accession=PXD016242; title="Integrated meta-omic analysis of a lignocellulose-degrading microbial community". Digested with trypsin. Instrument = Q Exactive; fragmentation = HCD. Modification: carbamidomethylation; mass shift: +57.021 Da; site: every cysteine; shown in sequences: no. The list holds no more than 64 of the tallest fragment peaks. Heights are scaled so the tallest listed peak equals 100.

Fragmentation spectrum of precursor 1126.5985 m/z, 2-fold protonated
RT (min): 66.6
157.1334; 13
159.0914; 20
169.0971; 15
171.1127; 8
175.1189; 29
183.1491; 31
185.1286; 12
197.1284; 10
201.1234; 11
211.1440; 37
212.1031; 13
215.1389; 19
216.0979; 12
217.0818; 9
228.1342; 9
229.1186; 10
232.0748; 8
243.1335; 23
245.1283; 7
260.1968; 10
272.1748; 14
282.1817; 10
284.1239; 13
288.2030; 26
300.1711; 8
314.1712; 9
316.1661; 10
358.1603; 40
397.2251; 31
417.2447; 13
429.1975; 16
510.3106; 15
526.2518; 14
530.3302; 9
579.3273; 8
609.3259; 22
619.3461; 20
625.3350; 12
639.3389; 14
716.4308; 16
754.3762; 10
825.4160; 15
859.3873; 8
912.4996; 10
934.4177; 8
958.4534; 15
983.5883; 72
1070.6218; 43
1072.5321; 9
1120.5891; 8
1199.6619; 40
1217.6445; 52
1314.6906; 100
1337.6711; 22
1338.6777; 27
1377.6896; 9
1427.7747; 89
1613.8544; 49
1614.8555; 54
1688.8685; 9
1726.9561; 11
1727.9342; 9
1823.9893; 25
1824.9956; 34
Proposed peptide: LEDAPLWIDESPGLSVLEIR
ID confidence: 99%
Molecular formula: C102H162N24O33
Precursor mass error: +3.9 ppm
Intensity explained: 74%
Backbone bonds with an ion: 15 of 19
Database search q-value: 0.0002
Protein: Replicative DNA helicase (dnaB, B5Y879)
Protein positions: 281-300
Precursor neutral mass: 2251.182 Da
Peaks accounted for:
157.1334; 13 "none"
159.0914; 20 "immonium W"
169.0971; 15 "internal AP"
171.1127; 8 "internal GL"
175.1189; 29 "y1+"
183.1491; 31 "internal PL-CO"
185.1286; 12 "none"
197.1284; 10 "none"
201.1234; 11 "internal LS"
211.1440; 37 "internal PL"
212.1031; 13 "none"
215.1389; 19 "a2+"
216.0979; 12 "none"
217.0818; 9 "internal ES"
228.1342; 9 "none"
229.1186; 10 "internal ID"
232.0748; 8 "none"
243.1335; 23 "b2+"
245.1283; 7 "none"
260.1968; 10 "none"
272.1748; 14 "internal LW-CO"
282.1817; 10 "internal APL"
284.1239; 13 "internal DAP"
288.2030; 26 "y2+"
300.1711; 8 "internal LW"
314.1712; 9 "none"
316.1661; 10 "none"
358.1603; 40 "b3+"
397.2251; 31 "internal PLW"
417.2447; 13 "y3+"
429.1975; 16 "b4+"
510.3106; 15 "internal PLWI"
526.2518; 14 "b5+"
530.3302; 9 "y4+"
579.3273; 8 "none"
609.3259; 22 "none"
619.3461; 20 "none"
625.3350; 12 "internal PLWID"
639.3389; 14 "b6+"
716.4308; 16 "y6+"
754.3762; 10 "internal PLWIDE"
825.4160; 15 "b7+"
859.3873; 8 "none"
912.4996; 10 "y16++"
934.4177; 8 "none"
958.4534; 15 "none"
983.5883; 72 "y9+"
1070.6218; 43 "y10+"
1072.5321; 9 "none"
1120.5891; 8 "none"
1199.6619; 40 "y11+"
1217.6445; 52 "none"
1314.6906; 100 "y12+"
1337.6711; 22 "none"
1338.6777; 27 "none"
1377.6896; 9 "none"
1427.7747; 89 "y13+"
1613.8544; 49 "y14+"
1614.8555; 54 "y14+ M+1"
1688.8685; 9 "none"
1726.9561; 11 "none"
1727.9342; 9 "none"
1823.9893; 25 "y16+"
1824.9956; 34 "y16+ M+1"